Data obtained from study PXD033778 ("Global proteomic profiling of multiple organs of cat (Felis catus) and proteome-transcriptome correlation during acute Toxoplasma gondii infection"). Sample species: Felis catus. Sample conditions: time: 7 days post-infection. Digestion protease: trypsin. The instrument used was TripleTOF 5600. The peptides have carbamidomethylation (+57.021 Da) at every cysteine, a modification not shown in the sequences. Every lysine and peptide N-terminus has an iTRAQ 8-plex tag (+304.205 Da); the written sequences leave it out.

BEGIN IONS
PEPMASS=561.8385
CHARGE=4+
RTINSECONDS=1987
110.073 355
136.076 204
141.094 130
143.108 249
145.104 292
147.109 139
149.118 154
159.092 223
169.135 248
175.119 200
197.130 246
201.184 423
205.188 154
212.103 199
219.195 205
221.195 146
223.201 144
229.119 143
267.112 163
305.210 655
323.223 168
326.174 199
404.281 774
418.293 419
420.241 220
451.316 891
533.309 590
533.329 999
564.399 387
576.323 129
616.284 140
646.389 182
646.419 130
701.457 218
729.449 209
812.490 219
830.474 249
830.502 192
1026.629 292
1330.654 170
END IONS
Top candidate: LDITTLTGVPVEHIK (prob. 99%)
Chemical formula: C88[13C]14H174N24[15N]2O29
Explained intensity: 43%
Bonds covered: 8 of 14
Species: Felis catus
Neutral mass: 2243.325 Da
Fragment annotation: 110.073: H immonium | 305.210: whole tag | 418.293: b1 | 451.316: y1 | 533.329: b2 | 564.399: y2 | 646.419: b3 | 701.457: y3 | 729.449: b4-H2O | 812.490: y4-H2O | 830.502: y4 | 1026.629: y6